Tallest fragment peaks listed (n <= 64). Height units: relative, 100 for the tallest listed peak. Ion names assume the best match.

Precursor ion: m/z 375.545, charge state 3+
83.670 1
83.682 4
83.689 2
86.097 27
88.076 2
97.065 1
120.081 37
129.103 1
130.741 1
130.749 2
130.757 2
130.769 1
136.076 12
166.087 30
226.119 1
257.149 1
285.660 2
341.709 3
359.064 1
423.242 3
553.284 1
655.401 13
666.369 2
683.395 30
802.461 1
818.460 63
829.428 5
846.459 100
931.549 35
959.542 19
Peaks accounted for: y1 (166.087), b4^2 (257.149), b5^2 (285.660), b6 (683.395), b7 (846.459), b8 (959.542), b5-NH3 (553.284), b6-NH3 (666.369), b7-NH3 (829.428), a6 (655.401), a7 (818.460), a8 (931.549), imm. L/I (86.097), imm. F (120.081), imm. Y (136.076)
Proposed sequence: RRAEGLYLF [high, 99%]
Modifications: none
Formula: C52H81N15O13
Calculated mass: 1123.6138 Da
Share of listed intensity explained: 93%
Protein match: C-type lectin domain family 11 member A (CLEC11A, Q9Y240)
Protein positions: 245-253
Protein's organism: Homo sapiens
Stretches of unproven order: R1-E4

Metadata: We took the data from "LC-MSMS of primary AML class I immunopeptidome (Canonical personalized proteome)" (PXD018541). The sample was sourced from Homo sapiens. Experimental condition: material: xenograft tumor from NSG mouse; clinical group: acute myeloid leukemia; extract: MHC class I peptides. No digest: the peptides were measured without adding a protease. The data come from Q Exactive HF.